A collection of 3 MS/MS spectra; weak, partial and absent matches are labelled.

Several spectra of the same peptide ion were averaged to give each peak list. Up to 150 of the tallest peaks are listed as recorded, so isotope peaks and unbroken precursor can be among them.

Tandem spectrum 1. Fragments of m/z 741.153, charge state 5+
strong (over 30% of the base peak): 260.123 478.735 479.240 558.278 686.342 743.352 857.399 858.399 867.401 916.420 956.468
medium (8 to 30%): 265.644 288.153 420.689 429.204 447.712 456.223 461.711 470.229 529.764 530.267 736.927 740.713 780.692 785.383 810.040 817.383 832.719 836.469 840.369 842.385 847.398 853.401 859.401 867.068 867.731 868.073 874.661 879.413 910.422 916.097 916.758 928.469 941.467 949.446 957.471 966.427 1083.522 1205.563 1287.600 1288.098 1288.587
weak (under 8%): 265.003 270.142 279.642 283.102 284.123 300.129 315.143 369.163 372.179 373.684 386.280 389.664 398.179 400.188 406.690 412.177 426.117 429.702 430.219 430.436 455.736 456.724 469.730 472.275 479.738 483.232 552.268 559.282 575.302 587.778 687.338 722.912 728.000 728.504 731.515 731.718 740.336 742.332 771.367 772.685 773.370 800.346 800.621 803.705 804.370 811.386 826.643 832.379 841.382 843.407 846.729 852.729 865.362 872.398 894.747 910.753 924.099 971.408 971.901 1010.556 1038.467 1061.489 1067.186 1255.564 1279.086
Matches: {"SRWQQGNVFSC[Carbamidomethyl]SVM[Oxidation]HEALHNHYTQKSLSLSPG": 0.65, "SRWQQGNVFSC[Carbamidomethyl]SVMH[Oxidation]EALHNHYTQKSLSLSPG": 0.10, "SRWQQGNVFSC[Carbamidomethyl]SVMHEALH[Oxidation]NHYTQKSLSLSPG": 0.05, "SRWQQGNVFSC[Carbamidomethyl]SVMHEALHNH[Oxidation]YTQKSLSLSPG": 0.05}
Too few site-determining ions to place the modification firmly.
Labelled peaks for the leading candidate: 260.123 = y(3)+ | 270.142 = int SLS-H2O | 279.642 = b(4)++ | 288.153 = int SLS | 300.129 = int QGN | 315.143 = int WQ | 372.179 = b(6)++ | 420.689 = b(7)-NH3++ | 429.204 = b(7)++ | 429.702 = b(7)++ iso1 | 430.219 = b(3)+ | 469.730 = b(8)-H2O++ | 470.229 = b(8)-NH3++ | 478.735 = b(8)++ | 479.240 = b(8)++ iso1 | 479.738 = b(8)++ iso2 | 552.268 = b(9)++ | 558.278 = b(4)+ | 559.282 = b(4)+ iso1 | 686.342 = b(5)+ | 687.338 = b(5)+ iso1 | 743.352 = b(6)+ | 840.369 = b(7)-NH3+ | 841.382 = b(21)+++ | 842.385 = b(14)++ | 857.399 = b(7)+ | 858.399 = b(7)+ iso1 | 859.401 = b(7)+ iso2 | 867.068 = y(23)+++ | 867.401 = y(23)+++ iso1 | 867.731 = y(23)+++ iso2 | 868.073 = y(23)+++ iso3 | 916.097 = y(24)+++ | 916.420 = y(24)+++ iso1 | 916.758 = y(24)+++ iso2 | 928.469 = a(8)+ | 941.467 = y(17)++ | 956.468 = b(8)+ | 957.471 = b(8)+ iso1 | 966.427 = b(16)-H2O++ | 1083.522 = y(19)++ | 1205.563 = y(31)+++

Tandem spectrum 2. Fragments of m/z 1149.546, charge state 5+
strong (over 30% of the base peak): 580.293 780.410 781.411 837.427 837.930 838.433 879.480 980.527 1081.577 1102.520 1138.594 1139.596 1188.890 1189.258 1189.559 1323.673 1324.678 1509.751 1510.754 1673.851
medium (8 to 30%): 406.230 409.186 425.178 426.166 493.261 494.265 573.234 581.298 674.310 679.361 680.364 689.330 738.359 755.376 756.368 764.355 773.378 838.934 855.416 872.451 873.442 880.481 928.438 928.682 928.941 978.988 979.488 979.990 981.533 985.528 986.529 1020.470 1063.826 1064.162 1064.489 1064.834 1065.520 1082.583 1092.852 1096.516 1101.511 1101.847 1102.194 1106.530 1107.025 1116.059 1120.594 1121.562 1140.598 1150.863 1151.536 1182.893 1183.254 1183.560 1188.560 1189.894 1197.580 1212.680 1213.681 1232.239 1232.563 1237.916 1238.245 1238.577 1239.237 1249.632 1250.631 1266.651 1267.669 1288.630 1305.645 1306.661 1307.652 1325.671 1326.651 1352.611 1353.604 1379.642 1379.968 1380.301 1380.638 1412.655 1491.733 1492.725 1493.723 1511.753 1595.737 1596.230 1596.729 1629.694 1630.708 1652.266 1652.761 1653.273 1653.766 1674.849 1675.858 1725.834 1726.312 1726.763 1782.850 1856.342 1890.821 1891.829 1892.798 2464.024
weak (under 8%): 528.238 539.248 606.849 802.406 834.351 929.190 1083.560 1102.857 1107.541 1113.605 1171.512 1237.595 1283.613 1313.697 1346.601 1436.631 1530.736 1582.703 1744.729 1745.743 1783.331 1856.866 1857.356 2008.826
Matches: {"DTSKNQVVLKVTNMDPADTATYYC[Carbamidomethyl]ARDMIFNFYFDVWGQGTTVTVSSASTK": 0.99}
Labelled peaks: 406.230 = y(4)+ | 409.186 = int FNF | 425.178 = int NFY | 426.166 = int YFD | 493.261 = y(5)+ | 494.265 = y(5)+ iso1 | 528.238 = b(5)-H2O+ | 573.234 = int FYFD | 580.293 = y(6)+ | 581.298 = y(6)+ iso1 | 606.849 = b(11)++ | 674.310 = b(6)+ | 679.361 = y(7)+ | 680.364 = y(7)+ iso1 | 755.376 = y(15)++ | 773.378 = b(7)+ | 780.410 = y(8)+ | 781.411 = y(8)+ iso1 | 837.427 = b(15)++ | 837.930 = b(15)++ iso1 | 838.433 = b(15)++ iso2 | 838.934 = b(15)++ iso3 | 855.416 = b(8)-NH3+ | 872.451 = b(8)+ | 873.442 = b(8)+ iso1 | 879.480 = y(9)+ | 880.481 = y(9)+ iso1 | 978.988 = b(18)++ | 979.488 = b(18)++ iso1 | 979.990 = b(18)++ iso2 | 980.527 = y(10)+ | 981.533 = y(10)+ iso1 | 985.528 = b(9)+ | 986.529 = b(9)+ iso1 | 1063.826 = b(28)+++ | 1064.162 = b(28)+++ iso1 | 1064.489 = b(28)+++ iso2 | 1064.834 = b(28)+++ iso3 | 1081.577 = y(11)+ | 1082.583 = y(11)+ iso1 | 1101.511 = b(29)+++ | 1101.847 = b(29)+++ iso1 | 1102.194 = b(29)+++ iso2 | 1102.520 = b(29)+++ iso3 | 1120.594 = y(12)-H2O+ | 1121.562 = y(12)-NH3+ | 1138.594 = y(12)+ | 1139.596 = y(12)+ iso1 | 1140.598 = y(12)+ iso2 | 1188.560 = b(31)+++ | 1188.890 = b(31)+++ iso1 | 1212.680 = b(11)+ | 1213.681 = b(11)+ iso1 | 1237.595 = b(32)+++ | 1237.916 = b(32)+++ iso1 | 1238.245 = b(32)+++ iso2 | 1238.577 = b(32)+++ iso3 | 1249.632 = y(13)-NH3+ | 1250.631 = y(13)-NH3+ iso1 | 1266.651 = y(13)+ | 1267.669 = y(13)+ iso1 | 1323.673 = y(14)+ | 1324.678 = y(14)+ iso1 | 1325.671 = y(14)+ iso2 | 1491.733 = y(15)-H2O+ | 1492.725 = y(15)-H2O+ iso1 | 1493.723 = y(15)-H2O+ iso2 | 1509.751 = y(15)+ | 1510.754 = y(15)+ iso1 | 1511.753 = y(15)+ iso2 | 1673.851 = b(15)+ | 1674.849 = b(15)+ iso1 | 1675.858 = b(15)+ iso2

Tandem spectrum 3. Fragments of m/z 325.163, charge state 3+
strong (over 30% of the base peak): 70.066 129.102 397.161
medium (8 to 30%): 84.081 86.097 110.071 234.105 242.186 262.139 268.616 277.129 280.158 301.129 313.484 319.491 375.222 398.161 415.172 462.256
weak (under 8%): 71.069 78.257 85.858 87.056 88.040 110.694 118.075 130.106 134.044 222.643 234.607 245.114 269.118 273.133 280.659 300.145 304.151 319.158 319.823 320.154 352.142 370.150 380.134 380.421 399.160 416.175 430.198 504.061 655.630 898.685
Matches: {"HYNPSLKD": 0.99}
Labelled peaks: 70.066 = P immonium | 71.069 = P immonium iso1 | 84.081 = K-NH3 immonium | 86.097 = L/I immonium | 87.056 = N immonium | 88.040 = D immonium | 110.071 = H immonium | 134.044 = y(1)+ | 242.186 = int LK | 245.114 = y(2)-NH3+ | 262.139 = y(2)+ | 273.133 = a(2)+ | 280.158 = y(5)++ | 280.659 = y(5)++ iso1 | 301.129 = b(2)+ | 319.158 = parent-H2O+++ | 319.491 = parent-H2O+++ iso1 | 319.823 = parent-H2O+++ iso2 | 320.154 = parent-H2O+++ iso3 | 375.222 = y(3)+ | 397.161 = b(3)-H2O+ | 398.161 = b(3)-H2O+ iso1 | 399.160 = b(3)-H2O+ iso2 | 415.172 = b(3)+ | 416.175 = b(3)+ iso1 | 462.256 = y(4)+

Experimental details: Fragmentation | HCD.